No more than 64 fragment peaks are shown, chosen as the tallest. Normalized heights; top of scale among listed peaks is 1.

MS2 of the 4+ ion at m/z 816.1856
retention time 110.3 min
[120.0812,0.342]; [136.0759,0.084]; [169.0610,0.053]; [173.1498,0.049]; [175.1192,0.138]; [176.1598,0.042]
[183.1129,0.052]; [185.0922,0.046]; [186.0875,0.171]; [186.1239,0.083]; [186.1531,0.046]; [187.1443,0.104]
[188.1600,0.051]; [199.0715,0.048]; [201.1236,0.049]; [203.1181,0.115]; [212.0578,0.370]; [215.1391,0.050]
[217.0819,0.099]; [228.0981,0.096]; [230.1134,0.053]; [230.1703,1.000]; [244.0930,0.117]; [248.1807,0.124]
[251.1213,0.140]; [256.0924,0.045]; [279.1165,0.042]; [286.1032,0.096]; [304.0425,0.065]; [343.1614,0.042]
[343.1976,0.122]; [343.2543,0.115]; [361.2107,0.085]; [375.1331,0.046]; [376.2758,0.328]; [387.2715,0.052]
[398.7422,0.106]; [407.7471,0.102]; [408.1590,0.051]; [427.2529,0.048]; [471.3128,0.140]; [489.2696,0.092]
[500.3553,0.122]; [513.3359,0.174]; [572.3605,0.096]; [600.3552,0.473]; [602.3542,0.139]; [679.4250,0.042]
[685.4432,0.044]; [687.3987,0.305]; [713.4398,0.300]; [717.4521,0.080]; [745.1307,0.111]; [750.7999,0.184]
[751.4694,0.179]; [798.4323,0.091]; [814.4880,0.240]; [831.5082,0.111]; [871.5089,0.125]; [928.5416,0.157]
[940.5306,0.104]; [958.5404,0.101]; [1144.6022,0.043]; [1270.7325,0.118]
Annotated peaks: y1+ (376.2758), y2+ (513.3359), y4+ (687.3987), y6+ (928.5416), y9+ (1270.7325), b1+ (343.2543), b2+ (471.3128), b3+ (600.3552), b4+ (713.4398), b5+ (814.4880), b6+ (871.5089), b7+ (958.5404), b9+ (1144.6022), y5-NH3+ (798.4323), b7-H2O+ (940.5306), a3+ (572.3605), a4+ (685.4432), internal ENV (343.1614), internal TQL (343.1976), internal MEN (375.1331), internal FME (408.1590), F immonium (120.0812), intact tag (230.1703)
Putative peptide: [+229.1629]-LQELTGSEGQVFMENVTQLLQSSHK[+229.1629]
Match probability: 0.99
PTMs: a TMT 6/10/11-plex tag on the N-terminus and a TMT 6/10/11-plex tag on K25
Calculated mass: 3260.7117 Da
Intensity explained: 54%
Bond coverage: 13 of 24
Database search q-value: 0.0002
Organism: Mus musculus

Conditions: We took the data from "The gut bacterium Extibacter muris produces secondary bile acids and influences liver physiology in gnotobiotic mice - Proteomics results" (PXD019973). Organism: Mus musculus. Conditions of this sample: material: liver. The peptides come from proteins digested with trypsin. Analysis was carried out on Q Exactive HF.